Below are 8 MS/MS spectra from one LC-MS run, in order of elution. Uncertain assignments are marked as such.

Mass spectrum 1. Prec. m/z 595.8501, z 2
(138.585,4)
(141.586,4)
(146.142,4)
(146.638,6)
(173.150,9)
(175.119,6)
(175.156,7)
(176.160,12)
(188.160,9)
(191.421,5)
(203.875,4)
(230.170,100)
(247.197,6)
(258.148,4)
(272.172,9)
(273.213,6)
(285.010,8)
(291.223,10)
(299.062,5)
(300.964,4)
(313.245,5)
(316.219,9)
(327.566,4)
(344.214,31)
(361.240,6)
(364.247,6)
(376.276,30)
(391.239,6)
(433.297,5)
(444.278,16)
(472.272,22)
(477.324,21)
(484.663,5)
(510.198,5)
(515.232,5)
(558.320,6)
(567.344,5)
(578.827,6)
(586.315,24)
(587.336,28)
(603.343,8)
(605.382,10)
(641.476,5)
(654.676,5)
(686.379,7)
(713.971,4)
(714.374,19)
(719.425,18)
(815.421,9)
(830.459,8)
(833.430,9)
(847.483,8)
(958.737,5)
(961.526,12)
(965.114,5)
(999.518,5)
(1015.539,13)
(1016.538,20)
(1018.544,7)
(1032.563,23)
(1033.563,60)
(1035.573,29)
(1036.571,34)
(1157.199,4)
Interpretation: [TMT6plex]-GGQNQTK[TMT6plex]
Posterior probability: 0.95
Mass error: +3.0 ppm | Backbone bonds with an ion: 5 of 6 | Species: Mus musculus
Ions assigned:
230.170 → cleaved tag
344.214 → b2+
376.276 → y1+
587.336 → precursor-NH3++
586.315 → b4+
472.272 → b3+
477.324 → y2+
714.374 → b5+
719.425 → y4+
444.278 → a3+
605.382 → y3+
815.421 → b6+
316.219 → a2+
847.483 → y5+
830.459 → y5-NH3+
686.379 → a5+
558.320 → a4+

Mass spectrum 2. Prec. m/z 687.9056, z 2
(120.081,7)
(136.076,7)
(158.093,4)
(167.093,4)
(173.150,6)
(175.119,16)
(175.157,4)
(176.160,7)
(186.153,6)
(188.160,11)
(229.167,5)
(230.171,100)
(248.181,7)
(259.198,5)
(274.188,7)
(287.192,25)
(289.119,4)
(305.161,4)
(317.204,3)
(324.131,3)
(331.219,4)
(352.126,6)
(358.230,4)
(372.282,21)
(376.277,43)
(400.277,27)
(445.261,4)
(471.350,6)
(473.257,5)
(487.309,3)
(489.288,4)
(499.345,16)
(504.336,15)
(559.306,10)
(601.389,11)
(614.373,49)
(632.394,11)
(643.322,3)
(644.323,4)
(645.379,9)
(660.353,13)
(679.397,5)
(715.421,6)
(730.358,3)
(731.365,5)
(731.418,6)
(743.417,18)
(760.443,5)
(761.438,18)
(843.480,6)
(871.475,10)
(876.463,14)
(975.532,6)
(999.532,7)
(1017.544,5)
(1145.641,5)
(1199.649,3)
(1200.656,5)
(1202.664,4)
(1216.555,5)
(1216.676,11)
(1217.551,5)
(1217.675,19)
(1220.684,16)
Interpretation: [TMT6plex]-GLVDEQQK[TMT6plex]
Posterior probability: 0.99
Mass error: +3.4 ppm | Backbone bonds with an ion: 7 of 7 | Species: Mus musculus
Ions assigned:
230.171 → cleaved tag
614.373 → b4+
376.277 → y1+
400.277 → b2+
287.192 → b1+
372.282 → a2+
743.417 → b5+
761.438 → y4+
499.345 → b3+
504.336 → y2+
876.463 → y5+
632.394 → y3+
871.475 → b6+
999.532 → b7+
471.350 → a3+
843.480 → a6+
715.421 → a5+
975.532 → y6+
679.397 → precursor-NH3++
259.198 → a1+
487.309 → y2-NH3+

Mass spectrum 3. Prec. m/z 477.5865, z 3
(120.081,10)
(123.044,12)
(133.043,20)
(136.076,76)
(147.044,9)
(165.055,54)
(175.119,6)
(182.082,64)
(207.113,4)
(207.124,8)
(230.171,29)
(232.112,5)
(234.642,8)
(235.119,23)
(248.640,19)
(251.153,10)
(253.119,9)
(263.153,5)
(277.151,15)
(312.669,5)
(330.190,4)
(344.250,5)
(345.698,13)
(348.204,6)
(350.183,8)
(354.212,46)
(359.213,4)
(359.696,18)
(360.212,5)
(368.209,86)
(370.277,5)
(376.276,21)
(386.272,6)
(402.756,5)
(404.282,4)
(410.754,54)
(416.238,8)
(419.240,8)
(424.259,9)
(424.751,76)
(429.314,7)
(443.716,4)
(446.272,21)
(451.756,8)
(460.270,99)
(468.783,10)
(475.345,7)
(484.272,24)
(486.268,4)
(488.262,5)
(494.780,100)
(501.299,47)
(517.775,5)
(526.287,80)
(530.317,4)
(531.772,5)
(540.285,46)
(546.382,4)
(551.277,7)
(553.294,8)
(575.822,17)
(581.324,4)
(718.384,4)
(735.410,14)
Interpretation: [TMT6plex]-RDPHLAC[Carbamidomethyl]VAY
Posterior probability: 0.99
Mass error: +2.6 ppm | Backbone bonds with an ion: 8 of 9
Ions assigned:
460.270 → b6++
368.209 → b4++
136.076 → imm(Y)
424.751 → b5++
182.082 → y1+
501.299 → b2+
540.285 → b7++
230.171 → cleaved tag
484.272 → b2-NH3+
235.119 → int PH
133.043 → imm(C(cam))
359.696 → b4-NH3++
735.410 → b4+
251.153 → b2++
253.119 → y2+
419.240 → int PHLA
451.756 → b6-NH3++
416.238 → b5-NH3++
207.124 → int PH-CO
348.204 → int PHL
386.272 → b1+
531.772 → b7-NH3++
581.324 → b3-NH3+
718.384 → b4-NH3+

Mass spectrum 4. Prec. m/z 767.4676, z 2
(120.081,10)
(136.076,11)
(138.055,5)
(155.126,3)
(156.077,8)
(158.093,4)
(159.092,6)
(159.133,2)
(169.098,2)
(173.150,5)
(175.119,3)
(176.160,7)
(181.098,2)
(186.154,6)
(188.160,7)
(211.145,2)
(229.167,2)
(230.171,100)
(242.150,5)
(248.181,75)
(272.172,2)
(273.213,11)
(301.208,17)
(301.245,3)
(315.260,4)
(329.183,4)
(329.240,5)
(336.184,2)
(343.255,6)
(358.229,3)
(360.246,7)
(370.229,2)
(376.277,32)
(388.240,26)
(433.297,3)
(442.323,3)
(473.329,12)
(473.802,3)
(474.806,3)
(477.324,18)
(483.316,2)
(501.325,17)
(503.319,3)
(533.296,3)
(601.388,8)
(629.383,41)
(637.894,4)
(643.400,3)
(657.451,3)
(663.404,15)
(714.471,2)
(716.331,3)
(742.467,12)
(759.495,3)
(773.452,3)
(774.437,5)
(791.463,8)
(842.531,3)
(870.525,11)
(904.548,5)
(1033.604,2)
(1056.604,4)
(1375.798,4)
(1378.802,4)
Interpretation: [TMT6plex]-ASIQIQWTK[TMT6plex] at M+1
Posterior probability: 0.99
Backbone bonds with an ion: 8 of 8 | Species: Mus musculus
Ions assigned:
230.171 → cleaved tag
629.383 → b4+
376.277 → y1+
388.240 → b2+
477.324 → y2+
301.208 → b1+
501.325 → b3+
663.404 → y3+
742.467 → b5+
473.329 → a3+
870.525 → b6+
273.213 → a1+
791.463 → y4+
601.388 → a4+
360.246 → a2+
159.092 → imm(W)
242.150 → int IQ
774.437 → y4-NH3+
904.548 → y5+
329.183 → int SIQ
1056.604 → b7+
773.452 → y4-H2O+
842.531 → a6+
483.316 → b3-H2O+
370.229 → b2-H2O+
714.471 → a5+

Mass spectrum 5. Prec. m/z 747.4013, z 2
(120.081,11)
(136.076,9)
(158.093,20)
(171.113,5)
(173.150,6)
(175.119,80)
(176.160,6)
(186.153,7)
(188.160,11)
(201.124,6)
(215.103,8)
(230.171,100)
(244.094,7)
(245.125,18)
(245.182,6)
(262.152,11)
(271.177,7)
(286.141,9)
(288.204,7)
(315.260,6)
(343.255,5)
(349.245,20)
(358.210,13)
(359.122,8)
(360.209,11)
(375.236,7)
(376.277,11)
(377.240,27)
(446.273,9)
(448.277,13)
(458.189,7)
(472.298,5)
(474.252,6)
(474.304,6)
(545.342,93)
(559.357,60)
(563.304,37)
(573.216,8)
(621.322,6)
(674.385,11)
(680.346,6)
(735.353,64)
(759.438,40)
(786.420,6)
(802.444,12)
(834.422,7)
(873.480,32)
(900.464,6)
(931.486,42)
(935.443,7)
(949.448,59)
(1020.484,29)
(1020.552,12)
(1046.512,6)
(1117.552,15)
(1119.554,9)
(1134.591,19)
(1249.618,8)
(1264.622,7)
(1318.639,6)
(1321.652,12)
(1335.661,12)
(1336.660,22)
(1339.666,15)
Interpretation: [TMT6plex]-FADGDVDAVLSR
Posterior probability: 0.90
Mass error: +10.4 ppm | Backbone bonds with an ion: 10 of 11 | Species: Mus musculus
Ions assigned:
230.171 → cleaved tag
545.342 → y5+
175.119 → y1+
735.353 → b5+
949.448 → b7+
931.486 → y9+
759.438 → y7+
563.304 → b3+
1020.484 → b8+
377.240 → b1+
158.093 → y1-NH3+
349.245 → a1+
245.125 → y2-NH3+
1117.552 → y11+
448.277 → b2+
358.210 → y3-NH3+
120.081 → imm(F)
262.152 → y2+
1119.554 → b9+
286.141 → int VDA
359.122 → int ADGD
215.103 → int DV
834.422 → b6+
244.094 → int ADG
375.236 → y3+
1046.512 → y10+
201.124 → int LS
474.304 → y4+
171.113 → int AV

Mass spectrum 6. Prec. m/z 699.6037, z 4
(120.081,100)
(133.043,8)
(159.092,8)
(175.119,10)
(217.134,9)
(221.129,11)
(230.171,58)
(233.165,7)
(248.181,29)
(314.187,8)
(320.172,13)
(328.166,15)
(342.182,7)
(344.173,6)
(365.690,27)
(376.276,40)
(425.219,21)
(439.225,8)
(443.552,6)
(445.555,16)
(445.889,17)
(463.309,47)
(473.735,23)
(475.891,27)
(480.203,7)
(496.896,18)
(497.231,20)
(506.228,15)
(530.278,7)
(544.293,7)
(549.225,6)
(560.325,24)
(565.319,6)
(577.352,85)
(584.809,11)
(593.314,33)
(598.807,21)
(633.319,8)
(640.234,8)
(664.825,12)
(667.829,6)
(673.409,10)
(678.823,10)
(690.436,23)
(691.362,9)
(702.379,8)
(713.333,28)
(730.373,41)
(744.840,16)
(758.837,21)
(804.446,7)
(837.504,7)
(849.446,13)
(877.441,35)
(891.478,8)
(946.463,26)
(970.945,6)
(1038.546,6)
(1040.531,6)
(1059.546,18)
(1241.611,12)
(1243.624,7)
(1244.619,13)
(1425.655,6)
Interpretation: [TMT6plex]-FSEHFS[Dehydrated]IHC[Carbamidomethyl]C[Carbamidomethyl]PPFTFLNSK[TMT6plex]
Posterior probability: 0.90
Mass error: +3.3 ppm | Backbone bonds with an ion: 13 of 18 | Species: Mus musculus
Ions assigned:
120.081 → imm(F)
577.352 → y3+
230.171 → cleaved tag
463.309 → y2+
730.373 → b4+
376.276 → y1+
877.441 → b5+
593.314 → b3+
365.690 → b4++
946.463 → b6+
560.325 → y3-NH3+
690.436 → y4+
473.735 → b6++
598.807 → b8++
758.837 → b10++
1059.546 → b7+
506.228 → b10+++
849.446 → a5+
320.172 → int S[Dehydrated]IH
678.823 → b9++
673.409 → y4-NH3+
133.043 → imm(C(cam))
439.225 → b5++
702.379 → a4+
530.278 → b7++
837.504 → y5+
342.182 → int PPF
480.203 → int S[Dehydrated]IHC[Carbamidomethyl]
970.945 → b14-H2O++
565.319 → a3+

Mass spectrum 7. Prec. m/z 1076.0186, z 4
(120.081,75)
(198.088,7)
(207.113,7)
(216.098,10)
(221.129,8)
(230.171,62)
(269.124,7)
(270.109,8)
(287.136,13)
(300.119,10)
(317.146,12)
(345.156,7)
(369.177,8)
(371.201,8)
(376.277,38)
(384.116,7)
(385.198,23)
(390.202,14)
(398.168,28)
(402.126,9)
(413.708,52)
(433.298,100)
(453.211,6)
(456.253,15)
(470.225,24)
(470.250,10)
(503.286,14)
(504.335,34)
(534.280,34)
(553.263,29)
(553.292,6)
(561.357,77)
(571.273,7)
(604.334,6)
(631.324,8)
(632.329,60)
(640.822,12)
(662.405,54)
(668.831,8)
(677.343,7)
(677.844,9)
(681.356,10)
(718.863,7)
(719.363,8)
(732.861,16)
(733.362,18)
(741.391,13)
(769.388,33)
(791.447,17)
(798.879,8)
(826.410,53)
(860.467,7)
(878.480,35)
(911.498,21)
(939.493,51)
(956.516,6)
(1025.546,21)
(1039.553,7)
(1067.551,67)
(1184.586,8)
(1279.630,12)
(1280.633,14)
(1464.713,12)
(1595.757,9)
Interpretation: [TMT6plex]-GYDNLFAMEIDPSLGVAELPDEFFEEDNM[Oxidation]LSMGK[TMT6plex] at M+3
Posterior probability: 0.30
Next best: [TMT6plex]-GYDNLFAMEIDPSLGVAELPDEFFEEDNMLSM[Oxidation]GK[TMT6plex] at M+3 (prob. 0.30)
Ions assigned (first sequence):
433.298 → y2+
120.081 → imm(F)
230.171 → cleaved tag
939.493 → b6+
376.277 → y1+
1025.546 → y7+
911.498 → y6+
456.253 → y6++
300.119 → int DPS
1595.757 → b12+

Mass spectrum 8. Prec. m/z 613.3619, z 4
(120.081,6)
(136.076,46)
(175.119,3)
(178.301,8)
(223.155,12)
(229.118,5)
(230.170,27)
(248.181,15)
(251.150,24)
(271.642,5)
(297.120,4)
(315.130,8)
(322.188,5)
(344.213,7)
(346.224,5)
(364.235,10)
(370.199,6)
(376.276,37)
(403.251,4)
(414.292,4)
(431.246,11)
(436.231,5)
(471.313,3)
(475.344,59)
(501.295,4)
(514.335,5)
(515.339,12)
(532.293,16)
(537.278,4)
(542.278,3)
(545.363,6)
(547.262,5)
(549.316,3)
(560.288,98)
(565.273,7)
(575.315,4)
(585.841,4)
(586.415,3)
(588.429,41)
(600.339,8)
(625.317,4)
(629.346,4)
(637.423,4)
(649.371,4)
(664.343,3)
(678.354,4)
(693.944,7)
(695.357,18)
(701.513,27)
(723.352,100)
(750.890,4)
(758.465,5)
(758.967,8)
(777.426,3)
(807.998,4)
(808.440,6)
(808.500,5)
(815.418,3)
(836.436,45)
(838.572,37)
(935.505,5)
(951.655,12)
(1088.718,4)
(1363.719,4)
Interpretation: [TMT6plex]-NSEYLVENALHLHLIVK[TMT6plex]
Posterior probability: 0.99
Mass error: +3.5 ppm | Backbone bonds with an ion: 14 of 16 | Species: Mus musculus
Ions assigned:
723.352 → b4+
560.288 → b3+
475.344 → y2+
136.076 → imm(Y)
836.436 → b5+
588.429 → y3+
838.572 → y5+
376.276 → y1+
230.170 → cleaved tag
701.513 → y4+
251.150 → int LH
695.357 → a4+
532.293 → a3+
951.655 → y6+
223.155 → int LH-CO
431.246 → b2+
364.235 → int LHL
758.967 → y11++ 13C
315.130 → int ENA
693.944 → y10++
344.213 → b1+
808.440 → a5+
436.231 → int NALH
758.465 → y11++
322.188 → int ALH
935.505 → b6+
229.118 → int VE
808.500 → y12++ 13C
1088.718 → y7+
501.295 → int LHLH
297.120 → int ENA-H2O
403.251 → a2+
807.998 → y12++
542.278 → b3-H2O+

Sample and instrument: The sample is from Mus musculus. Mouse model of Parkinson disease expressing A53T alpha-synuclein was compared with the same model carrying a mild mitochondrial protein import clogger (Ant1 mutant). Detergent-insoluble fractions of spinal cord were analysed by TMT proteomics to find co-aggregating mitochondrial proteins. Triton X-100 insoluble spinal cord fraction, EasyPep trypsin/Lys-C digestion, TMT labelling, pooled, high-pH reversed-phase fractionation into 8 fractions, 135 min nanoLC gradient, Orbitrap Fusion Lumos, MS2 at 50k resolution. Sample details: material: spinal cord, Triton X-100 insoluble fraction; extract: 0.5% Triton X-100 insoluble fraction. Peptides were produced with trypsin as the protease. Data acquired on Orbitrap Fusion Lumos.